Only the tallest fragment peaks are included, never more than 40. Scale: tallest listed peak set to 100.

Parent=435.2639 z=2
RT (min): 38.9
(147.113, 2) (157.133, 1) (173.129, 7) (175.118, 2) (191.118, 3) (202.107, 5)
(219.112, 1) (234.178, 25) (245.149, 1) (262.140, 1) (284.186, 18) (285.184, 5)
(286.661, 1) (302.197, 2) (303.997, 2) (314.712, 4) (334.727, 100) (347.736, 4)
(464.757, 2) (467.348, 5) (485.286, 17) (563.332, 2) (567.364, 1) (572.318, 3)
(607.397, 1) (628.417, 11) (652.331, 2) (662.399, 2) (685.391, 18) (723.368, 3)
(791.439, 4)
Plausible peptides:
* ALLPTAQR (very likely, 90%)
Theoretical neutral mass: 868.5131 Da
Error: +0.2 ppm
Explained intensity: 10%
Backbone bonds with an ion: 3 of 7
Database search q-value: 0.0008
Protein: t-SNARE domain containing 1 (TSNARE1, A0A3Q1MIK3)
Protein positions: 348-355
Species: Bos taurus
Observed mass: 868.513 Da
Stretches of unproven order: A1-L2, P4-Q7
Peak identities: 175.118 (y1), 572.318 (y5), 286.661 (y5++), 685.391 (y6), 157.133 (a2)

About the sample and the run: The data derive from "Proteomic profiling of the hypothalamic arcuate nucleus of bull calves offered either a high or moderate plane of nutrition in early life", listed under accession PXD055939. Source organism: Bos taurus. The sample: material: hypothalamic arcuate nucleus. Enzyme: trypsin. For these measurements the instrument was Q Exactive HF and fragmentation was done by HCD.